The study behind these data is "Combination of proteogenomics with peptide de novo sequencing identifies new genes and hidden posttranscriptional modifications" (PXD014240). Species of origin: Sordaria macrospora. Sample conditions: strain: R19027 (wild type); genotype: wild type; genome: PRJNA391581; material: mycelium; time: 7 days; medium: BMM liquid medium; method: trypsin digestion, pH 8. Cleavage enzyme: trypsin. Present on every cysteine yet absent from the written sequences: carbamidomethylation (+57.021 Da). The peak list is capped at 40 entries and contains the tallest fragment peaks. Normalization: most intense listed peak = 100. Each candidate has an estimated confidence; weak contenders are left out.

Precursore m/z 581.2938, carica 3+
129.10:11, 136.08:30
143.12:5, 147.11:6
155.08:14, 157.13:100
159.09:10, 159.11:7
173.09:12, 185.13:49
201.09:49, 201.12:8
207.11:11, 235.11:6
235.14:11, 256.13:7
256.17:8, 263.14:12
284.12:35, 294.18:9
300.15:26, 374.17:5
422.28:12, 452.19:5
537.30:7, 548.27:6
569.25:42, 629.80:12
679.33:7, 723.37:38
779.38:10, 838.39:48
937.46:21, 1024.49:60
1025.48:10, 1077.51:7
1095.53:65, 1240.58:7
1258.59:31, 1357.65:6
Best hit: ALAEVYASVDGEDKFK, probability 0.99
Mods: none
Calculated mass: 1740.8570 Da
Error: +1.5 ppm
Cleavages seen: 13 of 15
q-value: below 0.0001
Measured neutral mass: 1740.860 Da
Residues whose order the peaks leave open: A1-L2, G11-E12
Assigned peaks: y1-H2O at 129.10 | immonium Y at 136.08 | y1 at 147.11 | a2 at 157.13 | internal AE-CO at 173.09 | b2 at 185.13 | internal AE at 201.09 | internal YA-CO at 207.11 | internal YA at 235.11 | internal VY-CO at 235.14 | b3 at 256.17 | internal VY at 263.14 | y2 at 294.18 | internal AEV at 300.15 | y3 at 422.28 | y4 at 537.30 | y10++ at 548.27 | y11++ at 629.80 | y12++ at 679.33 | y6 at 723.37 | y14++ at 779.38 | y7 at 838.39 | y8 at 937.46 | y9 at 1024.49 | y10 at 1095.53 | y11-H2O at 1240.58 | y11 at 1258.59 | y12 at 1357.65